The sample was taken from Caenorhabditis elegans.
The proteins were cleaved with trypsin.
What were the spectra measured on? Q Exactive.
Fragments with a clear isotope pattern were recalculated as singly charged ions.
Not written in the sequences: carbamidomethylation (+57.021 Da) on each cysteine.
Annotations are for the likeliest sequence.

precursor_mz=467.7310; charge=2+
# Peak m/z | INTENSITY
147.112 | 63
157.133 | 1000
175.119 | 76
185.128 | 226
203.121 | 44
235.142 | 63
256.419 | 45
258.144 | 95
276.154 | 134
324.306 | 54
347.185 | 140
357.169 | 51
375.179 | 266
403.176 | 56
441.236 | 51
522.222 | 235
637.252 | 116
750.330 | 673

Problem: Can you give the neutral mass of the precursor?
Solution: Result 933.447 Da; calc: (m/z − 1.00728) × 2.

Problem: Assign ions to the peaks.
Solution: y1 +K 147.112 | y2 +E 276.154 | y4 +MD 522.222 | y5 +D 637.252 | y6 +L 750.330 | b2 +AI 185.128 | y2-H2O 258.144 | a2 157.133

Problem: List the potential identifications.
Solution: AILDMDEK
Conf.: 0.99

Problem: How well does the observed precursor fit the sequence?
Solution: -0.3 ppm, based on a calculated m/z of 467.7311.

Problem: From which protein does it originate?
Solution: Proteasome activator complex subunit 3 (psme-3, Q95PZ7), residues 199 to 206.

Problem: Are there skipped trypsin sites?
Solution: No.